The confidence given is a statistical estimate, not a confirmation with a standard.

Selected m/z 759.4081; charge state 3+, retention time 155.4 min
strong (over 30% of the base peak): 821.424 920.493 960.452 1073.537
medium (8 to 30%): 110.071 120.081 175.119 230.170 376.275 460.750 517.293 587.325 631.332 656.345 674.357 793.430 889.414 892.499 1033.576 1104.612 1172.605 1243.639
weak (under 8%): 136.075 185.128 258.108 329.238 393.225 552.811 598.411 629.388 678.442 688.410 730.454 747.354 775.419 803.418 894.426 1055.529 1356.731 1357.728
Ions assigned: 175.119 (y1 +R) | 393.225 (y3 +AF) | 631.332 (y5 +TH) | 889.414 (y7 +EE) | 960.452 (y8 +A) | 1073.537 (y9 +L) | 1172.605 (y10 +V) | 1243.639 (y11 +A) | 1356.731 (y12 +I) | 587.325 (b3 +(tmt)-IED) | 674.357 (b4 +S) | 821.424 (b5 +F) | 920.493 (b6 +V) | 1033.576 (b7 +I) | 1104.612 (b8 +A) | 1055.529 (y9-H2O) | 656.345 (b4-H2O) | 803.418 (b5-H2O) | 793.430 (a5) | 892.499 (a6) | 185.128 (internal IA) | 110.071 (immonium H) | 120.081 (immonium F) | 230.170 (intact tag) | 1357.728 (y12 M+1)
Suggested sequence: (tmt)-IEDSFVIAVLAEETHAFR - secure, 99%
Elemental formula: C101[13C]4H163N24[15N]O31; Calculated monoisotopic mass: 2275.2051 Da; Error: -1.2 ppm; Intensity explained: 83%; From protein: Microsomal triglyceride transfer protein large subunit (MTTP, A0ABI7ZNJ9); Position in protein: 222-239; Species: Felis catus; Precursor neutral mass: 2275.202 Da

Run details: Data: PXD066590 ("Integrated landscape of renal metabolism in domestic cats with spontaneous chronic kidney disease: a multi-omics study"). Source species: Felis catus. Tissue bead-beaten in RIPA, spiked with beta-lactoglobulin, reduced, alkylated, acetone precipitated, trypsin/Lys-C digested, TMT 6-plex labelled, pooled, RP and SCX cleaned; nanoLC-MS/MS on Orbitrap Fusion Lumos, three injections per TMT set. Sample conditions: material: kidney medulla. The proteins underwent trypsin digestion. Spectra from Orbitrap Fusion Lumos.